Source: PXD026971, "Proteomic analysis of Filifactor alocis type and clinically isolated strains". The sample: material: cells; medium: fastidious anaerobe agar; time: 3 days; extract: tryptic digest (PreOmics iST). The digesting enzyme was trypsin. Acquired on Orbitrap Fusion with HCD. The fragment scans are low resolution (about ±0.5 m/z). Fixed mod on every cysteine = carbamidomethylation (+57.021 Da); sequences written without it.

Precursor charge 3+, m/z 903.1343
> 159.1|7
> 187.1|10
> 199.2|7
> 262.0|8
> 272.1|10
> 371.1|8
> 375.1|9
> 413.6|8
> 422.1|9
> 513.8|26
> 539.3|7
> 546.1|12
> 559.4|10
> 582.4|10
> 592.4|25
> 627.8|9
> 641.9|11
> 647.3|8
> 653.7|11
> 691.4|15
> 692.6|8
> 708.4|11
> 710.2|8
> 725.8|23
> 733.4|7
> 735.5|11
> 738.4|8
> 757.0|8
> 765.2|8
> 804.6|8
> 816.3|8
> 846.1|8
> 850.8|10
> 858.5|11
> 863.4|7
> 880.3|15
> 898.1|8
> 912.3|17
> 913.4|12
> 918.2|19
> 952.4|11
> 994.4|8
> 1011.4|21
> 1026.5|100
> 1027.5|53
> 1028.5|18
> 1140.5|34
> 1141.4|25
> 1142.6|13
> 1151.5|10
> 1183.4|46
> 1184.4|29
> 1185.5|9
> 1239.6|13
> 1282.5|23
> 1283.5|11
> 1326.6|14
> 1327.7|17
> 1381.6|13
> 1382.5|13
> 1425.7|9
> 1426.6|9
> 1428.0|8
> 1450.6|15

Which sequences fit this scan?
KSDVDYGFVGDVVSVNPAAVEALIDK
P(correct): 0.99
Not ruled out: none found

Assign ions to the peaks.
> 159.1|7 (unknown)
> 187.1|10 (unknown)
> 199.2|7 (b2-NH3)
> 262.0|8 (y2)
> 272.1|10 (unknown)
> 371.1|8 (unknown)
> 375.1|9 (y3)
> 413.6|8 (unknown)
> 422.1|9 (unknown)
> 513.8|26 (y10^2)
> 539.3|7 (unknown)
> 546.1|12 (unknown)
> 559.4|10 (unknown)
> 582.4|10 (unknown)
> 592.4|25 (b11^2)
> 627.8|9 (unknown)
> 641.9|11 (b12^2)
> 647.3|8 (unknown)
> 653.7|11 (unknown)
> 691.4|15 (b13^2)
> 692.6|8 (unknown)
> 708.4|11 (unknown)
> 710.2|8 (unknown)
> 725.8|23 (b14-H2O^2)
> 733.4|7 (unknown)
> 735.5|11 (unknown)
> 738.4|8 (unknown)
> 757.0|8 (unknown)
> 765.2|8 (b7)
> 804.6|8 (unknown)
> 816.3|8 (unknown)
> 846.1|8 (unknown)
> 850.8|10 (unknown)
> 858.5|11 (y8)
> 863.4|7 (unknown)
> 880.3|15 (unknown)
> 898.1|8 (unknown)
> 912.3|17 (b8)
> 913.4|12 (b8 13C)
> 918.2|19 (unknown)
> 952.4|11 (b19-NH3^2 or b19-H2O^2)
> 994.4|8 (b9-NH3)
> 1011.4|21 (b9)
> 1026.5|100 (y10)
> 1027.5|53 (y10 13C)
> 1028.5|18 (unknown)
> 1140.5|34 (y11)
> 1141.4|25 (y11 13C)
> 1142.6|13 (unknown)
> 1151.5|10 (unknown)
> 1183.4|46 (b11)
> 1184.4|29 (b11 13C)
> 1185.5|9 (unknown)
> 1239.6|13 (y12)
> 1282.5|23 (b12)
> 1283.5|11 (b12 13C)
> 1326.6|14 (y13)
> 1327.7|17 (unknown)
> 1381.6|13 (b13)
> 1382.5|13 (b13 13C)
> 1425.7|9 (y14)
> 1426.6|9 (y14 13C)
> 1428.0|8 (unknown)
> 1450.6|15 (b14-H2O)

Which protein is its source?
Acetylglutamate kinase (argB, D6GTX9), residues 136 to 161.

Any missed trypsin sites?
Count: 1. Location: after K1.